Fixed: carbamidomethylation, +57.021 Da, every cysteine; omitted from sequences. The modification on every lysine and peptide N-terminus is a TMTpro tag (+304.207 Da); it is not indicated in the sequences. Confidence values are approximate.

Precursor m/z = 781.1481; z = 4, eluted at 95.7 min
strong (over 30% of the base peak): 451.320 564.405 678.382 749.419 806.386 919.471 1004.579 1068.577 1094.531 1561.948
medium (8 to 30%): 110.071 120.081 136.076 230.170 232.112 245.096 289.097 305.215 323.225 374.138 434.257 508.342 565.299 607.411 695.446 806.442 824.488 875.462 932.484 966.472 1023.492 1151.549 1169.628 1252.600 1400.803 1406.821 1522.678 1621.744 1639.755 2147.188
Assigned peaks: y1+ +K 451.320, y2+ +L 564.405, y3+ +M 695.446, y4+ +E 824.488, y6+ +PM[Oxidation] 1068.577, y7+ +T 1169.628, b1+ +E 434.257, b2+ +M 565.299, b3+ +L 678.382, b4+ +A 749.419, b5+ +G 806.442, b6+ +C 966.472, b7+ +G 1023.492, b8+ +A 1094.531, b9+ +G 1151.549, b10+ +T 1252.600, b13+ +CQV 1639.755, y6-CH4SO+ 1004.579, b12-H2O+ 1522.678, b13-H2O+ 1621.744, internal PM[Oxidation] 245.096, internal CQ 289.097, internal PM[Oxidation]E 374.138, tag ion 305.215
Candidate sequences:
1. EMLAGCGAGTCQVIVTTPM[Oxidation]EMLK, high, 99%
Mods: oxidation on M19
Elemental formula: C119[13C]14H227N29[15N]4O41S5
Matched intensity: 64%
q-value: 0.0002
Protein: Mitochondrial glutamate carrier 1 (Slc25a22, A0A0G2K5L2)
Residues: 106-128
Taxon: Rattus norvegicus
Observed mass: 3120.563 Da
Order not shown by the fragments: C11-V13, I14-T16, P18-M19

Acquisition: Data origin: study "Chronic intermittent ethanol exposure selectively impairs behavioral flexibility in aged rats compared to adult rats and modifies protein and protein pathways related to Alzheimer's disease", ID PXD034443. Sample from Rattus norvegicus. Sample details: material: hippocampus; time: young adult (8 weeks old at start); tmt mix: ethanol gavage and water gavage rats; fraction: 8. The digest was prepared with trypsin. Instrument for these spectra: Q Exactive HF.